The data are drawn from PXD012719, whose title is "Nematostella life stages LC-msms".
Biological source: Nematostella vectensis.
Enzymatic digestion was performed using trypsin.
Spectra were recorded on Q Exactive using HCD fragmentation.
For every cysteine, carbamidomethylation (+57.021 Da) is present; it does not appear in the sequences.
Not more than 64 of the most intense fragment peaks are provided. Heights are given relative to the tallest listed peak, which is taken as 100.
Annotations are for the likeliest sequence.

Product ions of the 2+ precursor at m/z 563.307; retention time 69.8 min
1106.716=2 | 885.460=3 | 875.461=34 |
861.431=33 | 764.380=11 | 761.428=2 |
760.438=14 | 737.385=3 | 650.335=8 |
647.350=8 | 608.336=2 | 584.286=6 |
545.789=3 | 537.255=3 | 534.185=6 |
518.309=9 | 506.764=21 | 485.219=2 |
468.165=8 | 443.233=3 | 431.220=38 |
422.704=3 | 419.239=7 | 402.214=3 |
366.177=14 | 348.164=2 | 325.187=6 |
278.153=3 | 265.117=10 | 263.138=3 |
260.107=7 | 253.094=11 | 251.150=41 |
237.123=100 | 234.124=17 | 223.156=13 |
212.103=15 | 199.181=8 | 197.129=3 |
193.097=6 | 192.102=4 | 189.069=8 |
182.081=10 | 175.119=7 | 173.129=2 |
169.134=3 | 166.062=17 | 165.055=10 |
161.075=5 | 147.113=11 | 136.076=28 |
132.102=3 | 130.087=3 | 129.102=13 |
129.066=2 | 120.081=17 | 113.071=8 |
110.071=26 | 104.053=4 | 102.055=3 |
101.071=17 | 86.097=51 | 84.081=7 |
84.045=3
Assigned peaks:
imm(E-H2O)	84.045
imm(L/I)	86.097
imm(E)	102.055
imm(H)	110.071
imm(F)	120.081
y1+	175.119
a2+	223.156
b2+	251.150
b3-H2O+	348.164
b3+	366.177
y3-NH3+	402.214
y3+	419.239
y8++	506.764
y4+	518.309
y5+	647.350
y6+	760.438
y7+	875.461
Shortlist: {"LHDIEVPFR": "99%"}
Mods: none; Chemical formula: C52H80N14O14; Calculated mass: 1124.5978 Da; Cleavages seen: 7 of 8; Protein's organism: Nematostella vectensis; Neutral mass: 1124.599 Da; Residues whose order the peaks leave open: P7-F8